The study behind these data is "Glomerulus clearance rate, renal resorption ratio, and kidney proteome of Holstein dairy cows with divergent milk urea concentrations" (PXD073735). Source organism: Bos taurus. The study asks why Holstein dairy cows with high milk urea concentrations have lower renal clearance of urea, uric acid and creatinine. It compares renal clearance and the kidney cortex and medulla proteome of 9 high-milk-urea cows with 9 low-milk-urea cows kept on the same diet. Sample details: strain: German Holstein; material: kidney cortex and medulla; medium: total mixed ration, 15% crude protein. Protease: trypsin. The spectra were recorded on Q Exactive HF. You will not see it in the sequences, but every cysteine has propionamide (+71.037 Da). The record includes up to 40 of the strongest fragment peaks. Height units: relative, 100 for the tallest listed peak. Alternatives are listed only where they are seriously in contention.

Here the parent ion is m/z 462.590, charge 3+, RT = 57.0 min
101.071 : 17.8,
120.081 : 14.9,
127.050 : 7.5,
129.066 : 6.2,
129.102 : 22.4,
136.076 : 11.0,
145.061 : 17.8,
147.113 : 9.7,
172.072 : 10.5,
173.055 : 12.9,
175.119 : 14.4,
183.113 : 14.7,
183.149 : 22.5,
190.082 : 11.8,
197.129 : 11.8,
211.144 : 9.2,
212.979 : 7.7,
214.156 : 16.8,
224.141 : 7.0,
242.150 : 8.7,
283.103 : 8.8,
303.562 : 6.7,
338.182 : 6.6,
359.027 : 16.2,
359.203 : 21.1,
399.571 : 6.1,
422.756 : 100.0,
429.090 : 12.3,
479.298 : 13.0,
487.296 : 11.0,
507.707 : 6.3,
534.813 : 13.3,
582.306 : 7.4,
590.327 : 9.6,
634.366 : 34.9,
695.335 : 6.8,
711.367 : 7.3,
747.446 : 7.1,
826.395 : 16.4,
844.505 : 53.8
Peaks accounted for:
| m/z | ion |
|---|---|
| 101.071 | immonium Q |
| 120.081 | immonium F |
| 145.061 | a2 |
| 173.055 | b2 |
| 175.119 | y1 |
| 183.149 | int IP-CO |
| 211.144 | int IP |
| 214.156 | int QI-CO |
| 242.150 | int QI |
| 283.103 | b3-H2O |
| 359.203 | y3 |
| 422.756 | y7++ |
| 479.298 | y8++ |
| 487.296 | y4 |
| 534.813 | y9-NH3++ |
| 634.366 | y5 |
| 747.446 | y6 |
| 844.505 | y7 |
Proposed sequence: DGQQIPLFKPSR
Chance of being right: 99%
Alternatives: nothing close
Molecular formula: C62H100N18O18 | Protein: Cytochrome c oxidase assembly factor 1 (COA1, A0AAA9SDW3) | Protein positions: 226-237 | Organism: Bos taurus | Observed mass: 1384.748 Da | Residues whose order the peaks leave open: D1-G2, P10-S11